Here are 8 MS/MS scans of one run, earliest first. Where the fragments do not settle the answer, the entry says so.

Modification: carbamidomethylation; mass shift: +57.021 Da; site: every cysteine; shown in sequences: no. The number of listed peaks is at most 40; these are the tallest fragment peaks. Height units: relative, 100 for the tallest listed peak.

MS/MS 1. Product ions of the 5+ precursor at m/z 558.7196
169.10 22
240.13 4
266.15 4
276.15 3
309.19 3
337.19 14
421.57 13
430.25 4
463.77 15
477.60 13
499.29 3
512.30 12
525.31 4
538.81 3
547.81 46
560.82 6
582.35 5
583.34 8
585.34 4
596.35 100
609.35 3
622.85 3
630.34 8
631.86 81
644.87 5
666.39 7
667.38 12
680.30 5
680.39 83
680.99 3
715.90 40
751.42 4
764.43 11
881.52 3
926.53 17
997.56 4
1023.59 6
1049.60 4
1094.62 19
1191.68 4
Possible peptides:
#1 KDVK(gg)KPAAAPAPAPAPAPAPAKPKEEK, likely
#2 K(gg)DVKKPAAAPAPAPAPAPAPAKPKEEK, unlikely
#3 KDVKK(gg)PAAAPAPAPAPAPAPAKPKEEK, unlikely
Neutral mass: 2788.562 Da
Identified fragments under the best match:
int. PA	169.10
int. PAA	240.13
int. PAP	266.15
y2	276.15
int. APAP	337.19
y12+++	421.57
b12+++	430.25
y8++	463.77
y14+++	477.60
y9++	499.29
b9++	512.30
y10-H2O++	538.81
y10++	547.81
b10++	560.82
y11++	583.34
b4	585.34
b11++	596.35
y12-H2O++	622.85
y5	630.34
y12++	631.86
b12++	644.87
y13++	667.38
b13++	680.39
y14++	715.90
y15++	751.42
b15++	764.43
b7	881.52
y8	926.53
y9	997.56
b9	1023.59
y10	1094.62
b11	1191.68

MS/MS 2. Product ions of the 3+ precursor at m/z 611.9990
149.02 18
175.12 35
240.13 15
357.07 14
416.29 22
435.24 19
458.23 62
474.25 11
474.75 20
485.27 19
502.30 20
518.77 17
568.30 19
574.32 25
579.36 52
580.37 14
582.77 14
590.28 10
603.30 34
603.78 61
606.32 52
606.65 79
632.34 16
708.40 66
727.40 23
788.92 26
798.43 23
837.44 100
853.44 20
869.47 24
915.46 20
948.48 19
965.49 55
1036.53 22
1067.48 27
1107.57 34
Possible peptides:
#1 KENLK(gg)AAQEEYIKR, confident
Molecular formula: C79H132N24O26
Explained intensity: 68%
Bond coverage: 11 of 13
Neutral mass: 1832.975 Da
Stretches of unproven order: N3-L4, I12-K13
Identified fragments:
y1	175.12
b2-H2O	240.13
y3	416.29
b7++	435.24
y7-H2O++	474.25
y7-NH3++	474.75
b4	485.27
y8++	518.77
y4	579.36
prec-NH3+++	606.32
prec-NH3+++ 13C	606.65
y5	708.40
b5	727.40
y12++	788.92
b6	798.43
y6	837.44
y13++	853.44
b7	869.47
y7-NH3	948.48
y7	965.49
y8	1036.53
y9	1107.57

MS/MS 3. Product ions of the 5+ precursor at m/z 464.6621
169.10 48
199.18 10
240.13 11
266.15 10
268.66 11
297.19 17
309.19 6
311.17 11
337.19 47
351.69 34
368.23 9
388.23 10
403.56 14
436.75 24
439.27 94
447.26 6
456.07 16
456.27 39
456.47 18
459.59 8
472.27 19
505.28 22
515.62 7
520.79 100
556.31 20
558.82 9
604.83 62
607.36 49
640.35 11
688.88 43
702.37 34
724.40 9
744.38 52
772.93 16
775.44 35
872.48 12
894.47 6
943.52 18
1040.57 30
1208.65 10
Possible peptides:
#1 KPAAAPAPAPAPAPAPAKPK(gg)EEK, probable
Molecular formula: C105H171N29O30
Explained intensity: 82%
Bond coverage: 15 of 22
Neutral mass: 2318.274 Da
Stretches of unproven order: K1-A3, P8-A9, P19-K23
Identified fragments:
int. PA	169.10
int. PAA	240.13
int. PAP	266.15
b6++	268.66
b3	297.19
int. PAAA	311.17
int. APAP	337.19
b4	368.23
b9++	388.23
y10+++	403.56
b10++	436.75
b5	439.27
y12+++	459.59
b11++	472.27
int. PAPAPA	505.28
y14+++	515.62
b12++	520.79
b13++	556.31
b14++	604.83
b7	607.36
b15++	640.35
b16++	688.88
b17++	724.40
y5	744.38
y14++	772.93
b9	775.44
y6	872.48
b11	943.52
b12	1040.57
y10	1208.65

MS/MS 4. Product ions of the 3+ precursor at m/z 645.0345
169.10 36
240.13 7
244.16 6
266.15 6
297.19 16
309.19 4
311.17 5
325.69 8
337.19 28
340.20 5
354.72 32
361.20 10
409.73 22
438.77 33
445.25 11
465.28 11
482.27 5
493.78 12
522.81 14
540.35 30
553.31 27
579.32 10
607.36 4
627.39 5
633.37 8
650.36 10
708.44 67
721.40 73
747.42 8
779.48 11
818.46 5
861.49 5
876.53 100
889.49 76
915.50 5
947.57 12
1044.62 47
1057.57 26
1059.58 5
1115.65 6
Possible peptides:
#1 K(gg)PAAAPAPAPAPAPAPAKPK, probable
Molecular formula: C89H145N25O23
Explained intensity: 94%
Bond coverage: 13 of 19
Neutral mass: 1932.082 Da
Stretches of unproven order: K1-P2, P14-A15, P16-K18, P19-K20
Identified fragments:
int. PA	169.10
int. PAA	240.13
y2	244.16
int. PAP	266.15
int. PAK	297.19
int. PAAA	311.17
b6++	325.69
int. APAP	337.19
b2	340.20
y7++	354.72
b7++	361.20
b8++	409.73
y9++	438.77
b9++	445.25
int. PAPAK	465.28
b4	482.27
b10++	493.78
y11++	522.81
y5	540.35
b5	553.31
b6	650.36
y7	708.44
b7	721.40
y8	779.48
b8	818.46
a9	861.49
y9	876.53
b9	889.49
y10	947.57
y11	1044.62
b11	1057.57
y12	1115.65

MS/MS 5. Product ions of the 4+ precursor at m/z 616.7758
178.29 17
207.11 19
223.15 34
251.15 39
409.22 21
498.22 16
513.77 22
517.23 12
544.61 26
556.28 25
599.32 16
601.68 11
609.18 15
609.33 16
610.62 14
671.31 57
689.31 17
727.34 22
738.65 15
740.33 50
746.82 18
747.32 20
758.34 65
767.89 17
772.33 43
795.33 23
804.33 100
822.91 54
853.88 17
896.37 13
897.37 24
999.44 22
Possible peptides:
#1 HITGFDSVDDESKHSGHM(ox)FSSK, probable
Molecular formula: C104H154N30O38S
Explained intensity: 69%
Bond coverage: 10 of 21
Neutral mass: 2463.074 Da
Stretches of unproven order: H1-I2, T3-G4, E11-K13, S15-K22
Identified fragments:
a2	223.15
b2	251.15
b4	409.22
y13+++	498.22
y9++	517.23
b5	556.28
b6	671.31
y12++	689.31
y20+++	738.65
b7-H2O	740.33
y13++	746.82
y13++ 13C	747.32
b7	758.34
y14-CH4SO++	772.33
y14-H2O++	795.33
y14++	804.33
y15++	853.88
y8	896.37
y16++	897.37

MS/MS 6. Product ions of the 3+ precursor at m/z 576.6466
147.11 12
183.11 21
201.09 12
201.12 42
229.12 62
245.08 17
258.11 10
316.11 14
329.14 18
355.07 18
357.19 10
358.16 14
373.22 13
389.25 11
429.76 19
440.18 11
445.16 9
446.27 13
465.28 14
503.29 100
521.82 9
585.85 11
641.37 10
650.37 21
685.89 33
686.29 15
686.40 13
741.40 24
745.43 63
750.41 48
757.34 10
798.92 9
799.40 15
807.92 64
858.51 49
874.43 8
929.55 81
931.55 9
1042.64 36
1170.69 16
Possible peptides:
#1 LDEEIAQKNNALK(gg)K, possible
#2 LDEEIAQKNNALKK(gg), unlikely
#3 LDEEIAQK(gg)NNALKK, unlikely
Neutral mass: 1726.918 Da
Identified fragments under the best match:
y1	147.11
a2	201.12
b2	229.12
int. DE	245.08
int. KNN	357.19
b3	358.16
y2	389.25
y7++	465.28
y11++	685.89
y12-H2O++	741.40
y12++	750.41
y13-H2O++	798.92
y13++	807.92
y7	929.55

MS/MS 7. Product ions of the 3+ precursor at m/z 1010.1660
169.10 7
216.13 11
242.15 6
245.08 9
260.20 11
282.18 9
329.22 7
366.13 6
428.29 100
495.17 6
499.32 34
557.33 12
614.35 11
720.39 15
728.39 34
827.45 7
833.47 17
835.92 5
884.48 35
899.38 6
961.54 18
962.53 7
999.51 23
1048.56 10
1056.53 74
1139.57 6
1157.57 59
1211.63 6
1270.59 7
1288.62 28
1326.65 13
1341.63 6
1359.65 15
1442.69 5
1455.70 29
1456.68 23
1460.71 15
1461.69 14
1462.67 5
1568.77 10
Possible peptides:
#1 SKIVEYLQSYDEITAMTGDGVNDAPALK, confident
Molecular formula: C132H210N32O47S
Explained intensity: 92%
Bond coverage: 23 of 27
Neutral mass: 3027.476 Da
Stretches of unproven order: S1-K2, A24-A26, L27-K28
Identified fragments:
int. AP	169.10
b2	216.13
int. LQ	242.15
int. DE	245.08
y2	260.20
int. PAL	282.18
b3	329.22
int. SYD	366.13
b4	428.29
int. SYDE	495.17
y5	499.32
b5	557.33
y6	614.35
b6	720.39
y7	728.39
y8	827.45
b7	833.47
y9	884.48
b8	961.54
y10	999.51
b9	1048.56
y11	1056.53
y12-H2O	1139.57
y12	1157.57
b10	1211.63
y13-H2O	1270.59
y13	1288.62
b11	1326.65
y14-H2O	1341.63
y14	1359.65
y15-H2O	1442.69
b12	1455.70
y15	1460.71
b13	1568.77

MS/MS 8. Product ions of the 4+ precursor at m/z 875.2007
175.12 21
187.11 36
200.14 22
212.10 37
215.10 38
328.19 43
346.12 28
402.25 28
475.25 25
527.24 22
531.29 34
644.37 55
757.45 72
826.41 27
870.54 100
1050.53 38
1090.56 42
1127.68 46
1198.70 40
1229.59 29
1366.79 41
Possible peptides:
#1 DVLFLKDCVGPEVENACANPAAGTVILLENLR, probable
Molecular formula: C152H249N41O49S2
Explained intensity: 83%
Bond coverage: 13 of 31
Neutral mass: 3496.774 Da
Stretches of unproven order: D1-V2, L5-V9, G10-N19, P20-A21, G23-V25, N30-L31
Identified fragments:
y1	175.12
a2	187.11
int. NP	212.10
b2	215.10
b3	328.19
int. NAC	346.12
y3	402.25
b4	475.25
y4	531.29
y5	644.37
y6	757.45
y7	870.54
b9	1090.56
y10	1127.68
y11	1198.70
y13	1366.79

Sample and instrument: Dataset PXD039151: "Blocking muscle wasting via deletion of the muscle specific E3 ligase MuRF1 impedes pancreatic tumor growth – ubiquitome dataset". The sample material stems from Mus musculus. Experimental condition: material: tibialis anterior muscle (pooled); extract: diGly (K-ε-GG) ubiquitin remnant peptide enrichment. Proteins were subjected to digestion with trypsin. Tandem mass spectra were obtained on Orbitrap Fusion Lumos by means of HCD fragmentation.